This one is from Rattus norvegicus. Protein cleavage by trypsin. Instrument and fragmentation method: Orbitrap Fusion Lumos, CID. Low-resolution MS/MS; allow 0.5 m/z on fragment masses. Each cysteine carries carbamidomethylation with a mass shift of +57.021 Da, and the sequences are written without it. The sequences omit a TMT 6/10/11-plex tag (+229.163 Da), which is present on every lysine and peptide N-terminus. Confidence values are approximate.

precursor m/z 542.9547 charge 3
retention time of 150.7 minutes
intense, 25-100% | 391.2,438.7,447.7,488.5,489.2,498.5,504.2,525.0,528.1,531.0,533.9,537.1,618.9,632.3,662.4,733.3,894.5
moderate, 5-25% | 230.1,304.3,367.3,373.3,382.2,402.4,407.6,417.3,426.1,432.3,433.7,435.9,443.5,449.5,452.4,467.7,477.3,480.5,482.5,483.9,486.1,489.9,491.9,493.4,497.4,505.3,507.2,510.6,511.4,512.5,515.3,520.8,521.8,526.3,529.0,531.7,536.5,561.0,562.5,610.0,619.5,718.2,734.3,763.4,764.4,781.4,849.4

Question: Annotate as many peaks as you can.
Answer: 304.3 y2 or b3++ | 367.3 y6++ | 391.2 y3 | 438.7 b6-H2O++ | 447.7 b6++ | 498.5 b7++ | 504.2 y4 | 505.3 y4 13C | 537.1 precursor-H2O+++ | 562.5 b8++ | 610.0 b9-H2O++ | 618.9 b9++ | 632.3 y5 | 662.4 b10++ | 733.3 y6 | 734.3 y6 13C | 763.4 b5-H2O | 764.4 b5-H2O 13C | 781.4 b5 | 894.5 b6

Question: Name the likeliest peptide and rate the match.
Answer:
- DVYSSITQLSER 99%

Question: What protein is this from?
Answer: Cytochrome P450 2A1 (Cyp2a1, P11711), residues 52 to 63; number of other genes with the same peptide: 1.

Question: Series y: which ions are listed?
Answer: y3, y4, y5 and y6.